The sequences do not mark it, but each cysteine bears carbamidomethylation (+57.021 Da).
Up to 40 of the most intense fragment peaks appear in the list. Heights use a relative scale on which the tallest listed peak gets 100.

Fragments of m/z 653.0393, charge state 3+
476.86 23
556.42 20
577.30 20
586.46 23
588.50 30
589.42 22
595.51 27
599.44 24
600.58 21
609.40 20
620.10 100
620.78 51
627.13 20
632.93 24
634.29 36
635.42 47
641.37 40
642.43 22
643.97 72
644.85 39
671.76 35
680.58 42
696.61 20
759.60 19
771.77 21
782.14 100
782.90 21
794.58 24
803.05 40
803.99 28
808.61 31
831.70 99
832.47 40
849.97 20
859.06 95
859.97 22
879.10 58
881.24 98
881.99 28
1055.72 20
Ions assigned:
782.14	y15²⁺
620.10	y18³⁺
831.70	y16²⁺
881.24	y17²⁺
588.50	y11²⁺
609.40	y5
Sequence: VPVVGDSKPSIGLVYVAEK
Estimated probability: 0.90
Calculated monoisotopic mass: 1956.0932 Da
Bond coverage: 6 of 18
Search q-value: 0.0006
From protein: leucine--tRNA ligase (KP509_37G003200, A0A8T2Q5K9)
Location: 968-986
Species: Ceratopteris richardii
Observed mass: 1956.096 Da

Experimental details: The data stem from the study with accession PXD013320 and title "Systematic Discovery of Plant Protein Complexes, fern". In terms of species, the sample is from Ceratopteris richardii. The sample: run type: fraction series; material: frond extract; extract: native extract, size exclusion chromatography. Proteolysis: trypsin. Measured on Orbitrap Fusion. Fragments were measured at unit resolution, so match them within 0.5 m/z.